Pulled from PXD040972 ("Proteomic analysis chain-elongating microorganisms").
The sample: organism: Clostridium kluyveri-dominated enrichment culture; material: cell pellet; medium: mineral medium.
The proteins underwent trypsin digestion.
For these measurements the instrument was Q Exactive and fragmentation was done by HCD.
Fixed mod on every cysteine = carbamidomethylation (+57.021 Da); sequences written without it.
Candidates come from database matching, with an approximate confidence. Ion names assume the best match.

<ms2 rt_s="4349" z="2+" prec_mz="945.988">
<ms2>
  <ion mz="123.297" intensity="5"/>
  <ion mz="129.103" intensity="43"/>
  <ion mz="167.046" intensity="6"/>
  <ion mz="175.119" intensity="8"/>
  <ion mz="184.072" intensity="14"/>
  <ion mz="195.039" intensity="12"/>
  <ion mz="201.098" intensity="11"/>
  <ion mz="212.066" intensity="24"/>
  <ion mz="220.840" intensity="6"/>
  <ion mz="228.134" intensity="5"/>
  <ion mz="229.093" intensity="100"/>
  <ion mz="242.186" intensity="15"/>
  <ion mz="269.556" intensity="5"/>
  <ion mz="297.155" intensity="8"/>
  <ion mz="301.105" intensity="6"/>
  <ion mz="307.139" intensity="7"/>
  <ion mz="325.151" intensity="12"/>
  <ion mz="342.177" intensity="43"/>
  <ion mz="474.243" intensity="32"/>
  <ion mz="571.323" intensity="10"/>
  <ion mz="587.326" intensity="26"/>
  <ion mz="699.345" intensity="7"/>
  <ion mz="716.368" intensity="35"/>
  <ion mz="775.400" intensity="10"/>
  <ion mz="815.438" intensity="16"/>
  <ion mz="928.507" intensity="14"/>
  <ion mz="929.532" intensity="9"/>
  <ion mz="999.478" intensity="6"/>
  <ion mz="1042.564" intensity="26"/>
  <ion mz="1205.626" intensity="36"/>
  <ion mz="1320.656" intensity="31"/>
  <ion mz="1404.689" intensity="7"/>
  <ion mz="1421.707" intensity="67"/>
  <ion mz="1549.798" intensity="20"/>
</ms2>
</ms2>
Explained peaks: y1 at 175.119, y5 at 474.243, y6 at 587.326, y7 at 716.368, y8 at 815.438, y10 at 1042.564, y11 at 1205.626, y12 at 1320.656, y13 at 1421.707, y14 at 1549.798, y14(2+) at 775.400, b2 at 229.093, b3 at 342.177, b5 at 571.323, y7-NH3 at 699.345, b2-NH3 at 212.066, b3-NH3 at 325.151, a2 at 201.098, internal NL at 228.134, internal LK at 242.186
Proposed sequence: NNLKTDYNLVELGGANR [0.99]
Modified residues: none
Theoretical neutral mass: 1889.9595 Da
Intensity explained: 78%
Bonds covered: 11 of 16
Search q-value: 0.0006
Precursor neutral mass: 1889.961 Da
Order taken from the database: N8-L9, G13-N16